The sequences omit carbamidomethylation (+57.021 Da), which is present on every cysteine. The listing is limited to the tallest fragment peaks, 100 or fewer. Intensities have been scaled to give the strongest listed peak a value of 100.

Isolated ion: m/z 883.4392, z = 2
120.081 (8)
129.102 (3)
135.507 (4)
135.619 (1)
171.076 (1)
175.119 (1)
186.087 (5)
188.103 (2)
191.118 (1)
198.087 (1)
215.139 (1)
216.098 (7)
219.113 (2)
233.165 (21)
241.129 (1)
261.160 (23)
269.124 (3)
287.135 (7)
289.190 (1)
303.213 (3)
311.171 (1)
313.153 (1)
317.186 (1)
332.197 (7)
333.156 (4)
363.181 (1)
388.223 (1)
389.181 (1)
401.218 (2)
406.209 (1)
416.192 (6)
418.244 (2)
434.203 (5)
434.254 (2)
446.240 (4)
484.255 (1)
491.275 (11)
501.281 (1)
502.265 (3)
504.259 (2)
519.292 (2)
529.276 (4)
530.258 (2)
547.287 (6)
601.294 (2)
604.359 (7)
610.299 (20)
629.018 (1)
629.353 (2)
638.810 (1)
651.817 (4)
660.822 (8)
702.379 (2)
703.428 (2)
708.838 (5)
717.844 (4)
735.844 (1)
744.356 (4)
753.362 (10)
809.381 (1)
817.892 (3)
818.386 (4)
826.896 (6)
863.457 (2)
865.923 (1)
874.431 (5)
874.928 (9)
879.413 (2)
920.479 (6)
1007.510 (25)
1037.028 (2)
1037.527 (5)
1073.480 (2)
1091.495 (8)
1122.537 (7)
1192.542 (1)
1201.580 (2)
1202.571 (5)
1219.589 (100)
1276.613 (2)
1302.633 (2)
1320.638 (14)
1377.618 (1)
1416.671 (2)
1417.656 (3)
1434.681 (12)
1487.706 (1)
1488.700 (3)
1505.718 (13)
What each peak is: 120.081 -> imm. F | 129.102 -> y1-H2O | 186.087 -> int(AN) | 188.103 -> int(NT-CO) | 191.118 -> int(FA-CO) | 198.087 -> int(NT-H2O) | 216.098 -> int(NT) | 219.113 -> int(FA) | 233.165 -> a2 | 261.160 -> b2 | 269.124 -> int(ANT-H2O) | 287.135 -> int(ANT) | 303.213 -> y2 | 332.197 -> b3 | 333.156 -> int(FAN) | 401.218 -> int(VLGM) | 418.244 -> a4 | 434.203 -> int(FANT) | 434.254 -> y3 | 446.240 -> b4 | 491.275 -> y4 | 504.259 -> y9^2 | 519.292 -> a5 | 529.276 -> b5-H2O | 530.258 -> b5-NH3 | 547.287 -> b5 | 601.294 -> y11-H2O^2 | 604.359 -> y5 | 610.299 -> y11^2 | 651.817 -> y12-H2O^2 | 660.822 -> y12^2 | 703.428 -> y6 | 708.838 -> y13-H2O^2 | 717.844 -> y13^2 | 744.356 -> y14-H2O^2 | 753.362 -> y14^2 | 817.892 -> y15-H2O^2 | 818.386 -> y15-NH3^2 | 826.896 -> y15^2 | 863.457 -> y7 | 874.431 -> parent-H2O^2 | 874.928 -> parent-NH3^2 | 920.479 -> y8 | 1007.510 -> y9 | 1122.537 -> y10 | 1201.580 -> y11-H2O | 1202.571 -> y11-NH3 | 1219.589 -> y11 | 1302.633 -> y12-H2O | 1320.638 -> y12 | 1416.671 -> y13-H2O | 1417.656 -> y13-NH3 | 1434.681 -> y13 | 1487.706 -> y14-H2O | 1488.700 -> y14-NH3 | 1505.718 -> y14
Rank 1: IFANTPDSGCVLGMRK (confidence 99%)
Mods: only the fixed ones
Formula: C75H124N22O23S2
Monoisotopic mass: 1764.8651 Da
Matched intensity: 87%
From protein: ATP-dependent 6-phosphofructokinase, muscle type (PFKM, P08237)
Protein's organism: Homo sapiens
Precursor neutral mass: 1764.864 Da

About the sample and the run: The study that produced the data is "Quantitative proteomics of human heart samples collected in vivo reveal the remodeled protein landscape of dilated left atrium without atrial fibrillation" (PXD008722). The biological material was derived from Homo sapiens. Sample conditions: material: right atrium biopsy; clinical group: mitral valve regurgitation; fraction: 5. Enzyme used for proteolysis: trypsin. Acquisition: HCD on Q Exactive.